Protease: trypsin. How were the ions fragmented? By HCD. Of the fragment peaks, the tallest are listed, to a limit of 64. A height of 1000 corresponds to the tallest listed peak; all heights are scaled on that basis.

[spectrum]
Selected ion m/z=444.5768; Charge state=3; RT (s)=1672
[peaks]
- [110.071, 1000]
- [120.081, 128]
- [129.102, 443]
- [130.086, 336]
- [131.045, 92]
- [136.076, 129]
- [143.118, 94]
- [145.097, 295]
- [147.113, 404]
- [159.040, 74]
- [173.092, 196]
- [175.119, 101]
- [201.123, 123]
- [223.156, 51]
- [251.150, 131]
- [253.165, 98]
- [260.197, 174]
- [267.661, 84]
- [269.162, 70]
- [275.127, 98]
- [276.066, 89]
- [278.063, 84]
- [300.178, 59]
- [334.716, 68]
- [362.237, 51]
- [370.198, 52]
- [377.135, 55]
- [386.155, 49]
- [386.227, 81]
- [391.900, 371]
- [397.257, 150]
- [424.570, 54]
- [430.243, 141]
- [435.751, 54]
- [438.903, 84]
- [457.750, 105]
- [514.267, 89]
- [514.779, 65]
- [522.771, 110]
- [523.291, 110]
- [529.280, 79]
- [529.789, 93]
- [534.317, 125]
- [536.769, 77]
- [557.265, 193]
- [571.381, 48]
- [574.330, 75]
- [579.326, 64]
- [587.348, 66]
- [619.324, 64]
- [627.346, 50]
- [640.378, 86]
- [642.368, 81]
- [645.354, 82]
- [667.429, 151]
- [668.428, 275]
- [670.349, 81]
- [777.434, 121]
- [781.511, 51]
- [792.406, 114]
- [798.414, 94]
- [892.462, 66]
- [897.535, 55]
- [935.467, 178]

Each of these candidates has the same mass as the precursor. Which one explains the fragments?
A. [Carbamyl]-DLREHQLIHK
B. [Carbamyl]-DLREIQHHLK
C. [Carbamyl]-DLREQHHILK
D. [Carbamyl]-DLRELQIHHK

B fits best. Matched b and y ion counts: 6 for A, 12 for B, 6 for C and 8 for D.

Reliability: probable, 90%
Ion assignments: 147.113 y1 +K | 260.197 y2 +L | 397.257 y3 +H | 534.317 y4 +H | 267.661 y4^2 | 587.348 y9^2 | 391.900 y9^3 | 159.040 b1 +[Carbamyl]-D | 557.265 b4 +LRE | 670.349 b5 +I | 798.414 b6 +Q | 935.467 b7 +H | 536.769 b8^2 +H | 129.102 y1-H2O | 130.086 y1-NH3 | 645.354 y5-NH3 | 131.045 a1 | 438.903 precursor-NH3^3 | 110.071 imm(H)